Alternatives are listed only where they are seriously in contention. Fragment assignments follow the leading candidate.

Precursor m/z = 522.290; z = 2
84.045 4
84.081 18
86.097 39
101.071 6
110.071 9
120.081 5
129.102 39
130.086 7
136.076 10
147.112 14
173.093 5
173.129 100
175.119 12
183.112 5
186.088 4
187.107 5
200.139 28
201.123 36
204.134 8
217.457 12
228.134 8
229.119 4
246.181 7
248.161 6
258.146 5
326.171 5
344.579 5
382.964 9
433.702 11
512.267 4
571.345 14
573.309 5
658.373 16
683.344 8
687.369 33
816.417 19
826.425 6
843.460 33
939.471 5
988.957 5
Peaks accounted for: 147.112 (y1 +K) | 246.181 (y2 +V) | 571.345 (y5 +PVE) | 658.373 (y6 +S) | 843.460 (y8 +GQ) | 201.123 (b2 +SL) | 258.146 (b3 +G) | 129.102 (y1-H2O) | 130.086 (y1-NH3) | 826.425 (y8-NH3) | 183.112 (b2-H2O) | 173.129 (a2) | 186.088 (GQ internal) | 229.119 (VE internal) | 326.171 (PVE internal) | 84.045 (imm. E-H2O) | 84.081 (imm. K-NH3) | 86.097 (imm. L/I) | 101.071 (imm. Q)
Shortlist: {"SLGQSPVEVK": "99%"}
PTMs: none; Formula: C45H78N12O16; Matched intensity: 63%; Bonds covered: 6 of 9; Precursor neutral mass: 1042.565 Da; Stretches of unproven order: S1-L2, P6-E8

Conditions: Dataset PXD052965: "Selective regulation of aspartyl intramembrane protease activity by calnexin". Species: Mus musculus. The study characterises the in vivo interactome of the testis-specific intramembrane protease SPPL2c. SPPL2c complexes were immunoprecipitated with anti-SPPL2c beads from testis lysates of wild type and SPPL2c-deficient mice and analysed by label-free LC-MS/MS to find co-purified partners. Sample details: material: testis; treatment: immunoprecipitation with anti-SPPL2c beads; extract: 0.5% DDM lysate, on-bead tryptic digest. Digestion of the proteins employed trypsin. Data acquired on Q Exactive HF.